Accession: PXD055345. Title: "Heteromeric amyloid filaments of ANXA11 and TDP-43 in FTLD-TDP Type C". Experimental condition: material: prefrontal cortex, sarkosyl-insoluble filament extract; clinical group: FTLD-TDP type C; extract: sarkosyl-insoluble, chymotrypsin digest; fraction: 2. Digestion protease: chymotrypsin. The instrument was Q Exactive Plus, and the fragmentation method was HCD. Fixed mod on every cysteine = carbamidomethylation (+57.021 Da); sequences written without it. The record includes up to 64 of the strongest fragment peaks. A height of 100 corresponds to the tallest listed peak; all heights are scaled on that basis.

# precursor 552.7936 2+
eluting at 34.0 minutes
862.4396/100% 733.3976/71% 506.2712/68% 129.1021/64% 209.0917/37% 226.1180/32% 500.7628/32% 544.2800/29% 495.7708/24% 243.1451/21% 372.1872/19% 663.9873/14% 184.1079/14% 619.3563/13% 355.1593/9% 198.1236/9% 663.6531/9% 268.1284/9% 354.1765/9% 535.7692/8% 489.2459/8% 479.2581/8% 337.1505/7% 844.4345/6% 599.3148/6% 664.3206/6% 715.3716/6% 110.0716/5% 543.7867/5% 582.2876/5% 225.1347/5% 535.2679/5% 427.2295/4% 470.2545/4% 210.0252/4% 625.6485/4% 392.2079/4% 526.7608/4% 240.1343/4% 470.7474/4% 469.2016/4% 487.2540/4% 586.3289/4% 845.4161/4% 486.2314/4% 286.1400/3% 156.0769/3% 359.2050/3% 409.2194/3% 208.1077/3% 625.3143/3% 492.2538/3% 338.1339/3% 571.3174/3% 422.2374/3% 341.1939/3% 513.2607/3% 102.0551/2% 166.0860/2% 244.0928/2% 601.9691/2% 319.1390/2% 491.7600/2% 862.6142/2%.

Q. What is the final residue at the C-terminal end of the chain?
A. Phenylalanine (F).

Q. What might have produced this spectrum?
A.
1) NKENLPSRF: firm

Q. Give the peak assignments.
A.
  102.0551 imm(E)
  166.0860 y1
  225.1347 b2-H2O
  226.1180 b2-NH3
  243.1451 b2
  244.0928 int. EN
  341.1939 int. PSR
  354.1765 b3-H2O
  355.1593 b3-NH3
  372.1872 b3
  392.2079 b7++
  409.2194 y3
  469.2016 b4-NH3
  470.2545 b8++
  486.2314 b4
  487.2540 y8-NH3++
  489.2459 y4-NH3
  495.7708 y8++
  506.2712 y4
  543.7867 precursor-H2O++
  544.2800 precursor-NH3++
  571.3174 a5
  582.2876 b5-NH3
  599.3148 b5
  619.3563 y5
  733.3976 y6
  844.4345 y7-H2O
  845.4161 y7-NH3
  862.4396 y7

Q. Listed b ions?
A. b2, b3, b4, b5, b7 and b8.

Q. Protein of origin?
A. Phosphatidylinositol 5-phosphate 4-kinase type-2 beta (PIP4K2B, P78356), residues 85 to 93.

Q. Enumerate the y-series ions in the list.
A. y1, y3, y4, y5, y6, y7 and y8.